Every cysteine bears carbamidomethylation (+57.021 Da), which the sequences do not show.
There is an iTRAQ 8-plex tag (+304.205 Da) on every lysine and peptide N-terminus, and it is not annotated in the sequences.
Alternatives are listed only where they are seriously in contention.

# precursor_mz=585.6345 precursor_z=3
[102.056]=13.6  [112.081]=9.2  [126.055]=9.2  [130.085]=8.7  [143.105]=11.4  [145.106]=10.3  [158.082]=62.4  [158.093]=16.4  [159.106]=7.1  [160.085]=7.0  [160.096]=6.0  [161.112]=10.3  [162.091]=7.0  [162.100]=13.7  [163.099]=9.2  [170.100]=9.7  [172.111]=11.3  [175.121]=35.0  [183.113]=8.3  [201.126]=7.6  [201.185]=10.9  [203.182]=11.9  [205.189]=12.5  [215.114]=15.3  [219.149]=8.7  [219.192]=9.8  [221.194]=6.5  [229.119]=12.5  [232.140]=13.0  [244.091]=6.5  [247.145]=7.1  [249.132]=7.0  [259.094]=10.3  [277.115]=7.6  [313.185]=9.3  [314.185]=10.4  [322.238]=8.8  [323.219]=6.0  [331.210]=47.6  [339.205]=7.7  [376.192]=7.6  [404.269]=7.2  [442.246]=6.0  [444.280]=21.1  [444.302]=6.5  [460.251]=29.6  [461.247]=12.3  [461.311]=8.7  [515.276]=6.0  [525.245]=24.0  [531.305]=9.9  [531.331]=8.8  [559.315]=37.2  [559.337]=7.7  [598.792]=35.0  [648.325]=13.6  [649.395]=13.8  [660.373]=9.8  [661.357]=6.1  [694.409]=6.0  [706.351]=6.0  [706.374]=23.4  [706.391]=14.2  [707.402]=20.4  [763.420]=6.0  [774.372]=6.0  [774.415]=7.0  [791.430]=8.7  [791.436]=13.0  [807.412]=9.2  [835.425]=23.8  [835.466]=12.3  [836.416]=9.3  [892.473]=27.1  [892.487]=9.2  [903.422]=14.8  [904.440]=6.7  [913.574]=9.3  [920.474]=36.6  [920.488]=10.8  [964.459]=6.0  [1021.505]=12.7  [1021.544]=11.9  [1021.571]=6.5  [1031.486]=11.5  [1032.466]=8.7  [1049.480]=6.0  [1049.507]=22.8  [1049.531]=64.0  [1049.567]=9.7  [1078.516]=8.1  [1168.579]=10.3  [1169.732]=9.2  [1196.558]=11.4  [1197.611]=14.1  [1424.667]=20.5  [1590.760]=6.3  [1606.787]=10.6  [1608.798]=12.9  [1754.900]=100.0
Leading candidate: RSENEEFVEVGR
Certainty: firm
Not ruled out: -
Modifications: only the fixed ones | Chemical formula: C67[13C]7H119N22[15N]O26 | Precursor error: -4.8 ppm | Matched intensity: 40% | Cleavages seen: 10 of 11 | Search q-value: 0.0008 | Source protein: cAMP-dependent protein kinase type I-alpha regulatory subunit (PRKAR1A, A0ABI7X0D1) | Species: Felis catus | Order not fixed by the main ion series: S2-E3
Marked peaks: 102.056 -> Imm-E, 158.093 -> y1-NH3, 175.121 -> y1, 215.114 -> y2-NH3, 232.140 -> y2, 314.185 -> y3-NH3, 331.210 -> y3, 442.246 -> y4-H2O, 460.251 -> y4, 461.311 -> b1, 559.315 -> y5, 598.792 -> b7(2+), 648.325 -> b8(2+), 649.395 -> a3, 660.373 -> b3-NH3, 706.391 -> y6, 774.415 -> b4-NH3, 791.430 -> b4, 835.425 -> y7, 892.473 -> a5, 920.474 -> b5, 964.459 -> y8, 1031.486 -> b6-H2O, 1049.507 -> b6, 1078.516 -> y9, 1754.900 -> p

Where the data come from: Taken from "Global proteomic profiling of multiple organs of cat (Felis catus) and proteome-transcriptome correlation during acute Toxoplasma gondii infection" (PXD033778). The sample is from Felis catus. Experimental condition: time: 7 days post-infection. The protease here was trypsin. Tandem mass spectra were obtained on TripleTOF 5600.